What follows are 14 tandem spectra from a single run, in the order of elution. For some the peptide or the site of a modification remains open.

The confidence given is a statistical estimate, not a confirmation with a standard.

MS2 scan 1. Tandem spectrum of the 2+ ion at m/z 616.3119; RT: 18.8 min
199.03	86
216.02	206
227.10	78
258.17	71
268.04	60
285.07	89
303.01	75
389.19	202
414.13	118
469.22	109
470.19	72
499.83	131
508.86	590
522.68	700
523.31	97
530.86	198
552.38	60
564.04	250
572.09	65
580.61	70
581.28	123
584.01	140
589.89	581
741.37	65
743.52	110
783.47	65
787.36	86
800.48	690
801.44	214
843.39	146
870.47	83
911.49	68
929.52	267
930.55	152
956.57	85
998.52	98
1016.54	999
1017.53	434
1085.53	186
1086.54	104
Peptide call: SQSEGKPELEK
Est. probability: 0.98
Calculated monoisotopic mass: 1230.6092 Da
Annotated peaks: y9 (1016.54), y7 (800.48), y9^2 (508.86), y9 M+1 (1017.53), y8 (929.52), y10-H2O^2 (564.04), y7 M+1 (801.44), b2 (216.02), y3 (389.19), b10 (1085.53), y8 M+1 (930.55), b8 (843.39), y9-H2O^2 (499.83), b4-H2O (414.13), y6 (743.52), b10 M+1 (1086.54), y9-H2O (998.52), b3-H2O (285.07), b2-NH3 (199.03), b9 (956.57), b3 (303.01), y2-H2O (258.17), y8-H2O (911.49), y7-NH3 (783.47)

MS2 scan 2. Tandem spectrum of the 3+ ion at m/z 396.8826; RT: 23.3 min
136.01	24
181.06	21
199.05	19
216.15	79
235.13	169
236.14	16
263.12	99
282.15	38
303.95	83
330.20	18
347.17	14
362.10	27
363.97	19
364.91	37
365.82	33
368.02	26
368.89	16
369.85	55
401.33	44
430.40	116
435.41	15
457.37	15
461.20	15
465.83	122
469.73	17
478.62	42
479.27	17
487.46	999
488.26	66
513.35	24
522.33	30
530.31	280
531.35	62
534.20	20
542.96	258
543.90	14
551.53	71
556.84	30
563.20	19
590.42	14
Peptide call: SQNIRENISK
Est. probability: 0.90
Calculated monoisotopic mass: 1187.6258 Da
Annotated peaks: y8^2 (487.46), y7^2 (430.40), y9^2 (551.53)

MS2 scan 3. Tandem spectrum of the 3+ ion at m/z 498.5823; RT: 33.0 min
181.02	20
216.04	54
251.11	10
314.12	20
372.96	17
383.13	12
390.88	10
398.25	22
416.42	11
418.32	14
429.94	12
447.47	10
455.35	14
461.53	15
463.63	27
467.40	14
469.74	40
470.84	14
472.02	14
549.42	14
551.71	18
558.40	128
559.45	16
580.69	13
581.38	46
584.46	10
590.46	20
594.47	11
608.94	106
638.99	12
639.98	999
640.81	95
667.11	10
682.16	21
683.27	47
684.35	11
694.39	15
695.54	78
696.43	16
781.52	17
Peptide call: not identified

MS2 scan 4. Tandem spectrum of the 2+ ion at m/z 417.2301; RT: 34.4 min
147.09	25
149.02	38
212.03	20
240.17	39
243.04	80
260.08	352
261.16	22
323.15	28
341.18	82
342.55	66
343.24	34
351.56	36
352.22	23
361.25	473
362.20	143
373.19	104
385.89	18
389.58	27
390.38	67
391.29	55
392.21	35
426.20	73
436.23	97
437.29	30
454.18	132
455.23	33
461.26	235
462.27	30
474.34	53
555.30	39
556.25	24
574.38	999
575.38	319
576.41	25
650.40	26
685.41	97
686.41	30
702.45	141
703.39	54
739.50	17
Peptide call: MQLVNTK
Est. probability: 0.90
Calculated monoisotopic mass: 832.4477 Da
Annotated peaks: y5 (574.38), b2 (260.08), y5 M+1 (575.38), y4 (461.26), y3 (362.20), y6 (702.45), b4-H2O (454.18), b3 (373.19), y6-NH3 (685.41), b2-NH3 (243.04), y6 M+1 (703.39), y4 M+1 (462.27), y6-NH3 M+1 (686.41), y1 (147.09)

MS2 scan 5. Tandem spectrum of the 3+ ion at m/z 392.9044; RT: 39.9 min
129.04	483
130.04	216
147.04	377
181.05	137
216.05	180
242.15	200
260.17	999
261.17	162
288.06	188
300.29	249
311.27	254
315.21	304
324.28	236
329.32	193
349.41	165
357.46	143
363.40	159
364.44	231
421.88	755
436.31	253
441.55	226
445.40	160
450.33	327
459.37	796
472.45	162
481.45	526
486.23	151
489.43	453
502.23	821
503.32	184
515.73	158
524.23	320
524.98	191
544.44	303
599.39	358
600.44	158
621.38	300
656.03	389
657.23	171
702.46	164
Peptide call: SKKPSFIEIK
Est. probability: 0.85
Calculated monoisotopic mass: 1175.6914 Da
Annotated peaks: y2 (260.17), y4 (502.23), b8^2 (459.37), y8^2 (481.45), y1-H2O (129.04), y1 (147.04), y2-H2O (242.15), b6-H2O^2 (329.32), y4 M+1 (503.32), b2 (216.05), b9^2 (515.73)

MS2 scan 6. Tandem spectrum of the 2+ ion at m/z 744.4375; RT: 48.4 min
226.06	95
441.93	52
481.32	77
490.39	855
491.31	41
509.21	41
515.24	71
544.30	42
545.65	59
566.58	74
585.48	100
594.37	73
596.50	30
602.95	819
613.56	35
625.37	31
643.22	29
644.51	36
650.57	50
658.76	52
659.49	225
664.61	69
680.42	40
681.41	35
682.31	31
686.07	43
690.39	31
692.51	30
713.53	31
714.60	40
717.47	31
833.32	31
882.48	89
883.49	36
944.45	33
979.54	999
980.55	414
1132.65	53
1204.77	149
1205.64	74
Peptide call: GILPQPPAAKPEAAK
Est. probability: 0.90
Calculated monoisotopic mass: 1486.8508 Da
Annotated peaks: y10 (979.54), y10^2 (490.39), y12^2 (602.95), y10 M+1 (980.55), y13^2 (659.49), y12 (1204.77), y9 (882.48), y12 M+1 (1205.64), y5 (515.24), y9^2 (441.93), b5 (509.21), y9 M+1 (883.49), y6-H2O (625.37), y6 (643.22)

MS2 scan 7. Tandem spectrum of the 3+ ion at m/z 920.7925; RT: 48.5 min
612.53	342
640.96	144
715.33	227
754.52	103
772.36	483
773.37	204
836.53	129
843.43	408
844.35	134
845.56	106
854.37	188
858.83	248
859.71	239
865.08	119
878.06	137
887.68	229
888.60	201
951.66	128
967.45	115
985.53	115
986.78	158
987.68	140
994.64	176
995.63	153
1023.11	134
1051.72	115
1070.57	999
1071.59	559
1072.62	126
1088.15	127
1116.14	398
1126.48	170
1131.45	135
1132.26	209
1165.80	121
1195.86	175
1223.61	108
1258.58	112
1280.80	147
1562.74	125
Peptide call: AETEVEEAKSETEEKPAGGASVVGEVK
Est. probability: 0.90
Calculated monoisotopic mass: 2759.3349 Da
Annotated peaks: y12 (1070.57), y12 M+1 (1071.59), y6-H2O (612.53), y18^2 (887.68), y25^3 (854.37), y25^2 (1280.80), y19^2 (951.66), b14 (1562.74), y21^2 (1051.72), b25^2 (1258.58)

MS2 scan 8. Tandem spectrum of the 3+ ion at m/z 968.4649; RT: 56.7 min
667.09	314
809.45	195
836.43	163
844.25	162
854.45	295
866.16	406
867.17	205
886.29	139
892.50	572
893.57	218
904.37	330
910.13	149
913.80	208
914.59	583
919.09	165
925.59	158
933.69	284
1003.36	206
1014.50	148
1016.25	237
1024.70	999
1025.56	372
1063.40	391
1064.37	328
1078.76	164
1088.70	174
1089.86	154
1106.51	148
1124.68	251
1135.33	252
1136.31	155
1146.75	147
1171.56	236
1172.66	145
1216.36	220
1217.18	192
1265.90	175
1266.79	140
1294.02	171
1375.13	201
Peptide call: unassigned

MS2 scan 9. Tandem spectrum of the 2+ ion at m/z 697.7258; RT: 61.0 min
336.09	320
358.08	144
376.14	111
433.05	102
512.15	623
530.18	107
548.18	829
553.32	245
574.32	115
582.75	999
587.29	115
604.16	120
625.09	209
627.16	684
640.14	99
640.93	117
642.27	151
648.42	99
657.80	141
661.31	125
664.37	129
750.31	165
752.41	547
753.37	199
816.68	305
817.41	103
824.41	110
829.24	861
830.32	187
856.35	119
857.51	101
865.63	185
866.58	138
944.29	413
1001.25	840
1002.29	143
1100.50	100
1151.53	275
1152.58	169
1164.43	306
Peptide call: no reliable match

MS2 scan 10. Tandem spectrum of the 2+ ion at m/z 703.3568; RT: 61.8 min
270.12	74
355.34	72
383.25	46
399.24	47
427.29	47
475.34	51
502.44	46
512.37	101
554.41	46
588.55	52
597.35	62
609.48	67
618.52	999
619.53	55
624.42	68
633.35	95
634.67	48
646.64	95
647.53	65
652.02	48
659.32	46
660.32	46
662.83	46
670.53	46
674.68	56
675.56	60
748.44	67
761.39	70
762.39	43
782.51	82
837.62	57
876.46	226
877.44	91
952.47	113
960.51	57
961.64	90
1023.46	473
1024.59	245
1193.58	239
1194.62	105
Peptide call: IVGIFDQNDQEK
Est. probability: 0.85
Calculated monoisotopic mass: 1404.6885 Da
Annotated peaks: y8 (1023.46), y8 M+1 (1024.59), y10 (1193.58), y7 (876.46), y10 M+1 (1194.62), b5-H2O (512.37), y5 (633.35), y7 M+1 (877.44), b3 (270.12), a4 (355.34), y6 (761.39), y10^2 (597.35), a5 (502.44), b4 (383.25), y6 M+1 (762.39)

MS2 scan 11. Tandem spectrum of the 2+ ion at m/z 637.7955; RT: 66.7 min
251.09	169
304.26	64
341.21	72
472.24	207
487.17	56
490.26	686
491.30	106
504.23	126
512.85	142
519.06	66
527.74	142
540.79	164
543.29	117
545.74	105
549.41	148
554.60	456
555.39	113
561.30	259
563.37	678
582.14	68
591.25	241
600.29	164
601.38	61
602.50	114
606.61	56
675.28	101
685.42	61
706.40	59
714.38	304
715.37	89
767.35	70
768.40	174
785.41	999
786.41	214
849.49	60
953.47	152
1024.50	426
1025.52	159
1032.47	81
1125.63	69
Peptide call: no confident match

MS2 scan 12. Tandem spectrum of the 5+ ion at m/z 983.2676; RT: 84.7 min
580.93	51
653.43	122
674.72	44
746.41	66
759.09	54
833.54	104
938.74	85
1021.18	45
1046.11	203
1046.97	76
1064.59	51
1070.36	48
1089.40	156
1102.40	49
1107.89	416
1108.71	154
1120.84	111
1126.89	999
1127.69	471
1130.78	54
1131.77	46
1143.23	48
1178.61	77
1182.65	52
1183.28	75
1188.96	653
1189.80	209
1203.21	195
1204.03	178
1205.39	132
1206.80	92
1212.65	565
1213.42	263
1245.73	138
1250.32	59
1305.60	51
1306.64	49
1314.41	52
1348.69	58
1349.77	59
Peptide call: unknown

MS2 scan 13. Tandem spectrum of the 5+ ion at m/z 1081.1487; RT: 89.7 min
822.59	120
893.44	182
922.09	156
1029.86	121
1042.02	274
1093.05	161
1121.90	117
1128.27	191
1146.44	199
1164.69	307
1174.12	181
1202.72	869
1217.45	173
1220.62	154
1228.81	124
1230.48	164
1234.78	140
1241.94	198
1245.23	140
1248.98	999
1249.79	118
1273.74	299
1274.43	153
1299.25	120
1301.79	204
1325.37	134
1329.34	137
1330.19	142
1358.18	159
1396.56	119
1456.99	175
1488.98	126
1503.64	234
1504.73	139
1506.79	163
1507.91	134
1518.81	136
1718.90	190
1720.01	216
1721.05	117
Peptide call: not identified

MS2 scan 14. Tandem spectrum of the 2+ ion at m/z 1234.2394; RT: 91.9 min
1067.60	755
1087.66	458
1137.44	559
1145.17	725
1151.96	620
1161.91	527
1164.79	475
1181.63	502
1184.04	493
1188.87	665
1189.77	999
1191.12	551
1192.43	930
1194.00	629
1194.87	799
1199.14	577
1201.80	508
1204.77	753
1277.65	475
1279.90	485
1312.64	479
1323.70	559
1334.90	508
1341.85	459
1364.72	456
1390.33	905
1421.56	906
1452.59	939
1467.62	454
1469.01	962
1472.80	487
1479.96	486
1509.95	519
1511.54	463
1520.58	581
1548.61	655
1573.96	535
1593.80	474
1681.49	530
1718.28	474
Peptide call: no peptide assigned

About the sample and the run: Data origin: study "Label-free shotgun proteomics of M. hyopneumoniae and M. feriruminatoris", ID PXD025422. Organisms in this study: Mesomycoplasma hyopneumoniae 232 and Mycoplasma feriruminatoris. Proteolysis was carried out with trypsin. Fragmentation: CID; instrument: LTQ Orbitrap Velos. MS2 resolution: low (0.5 m/z tolerance).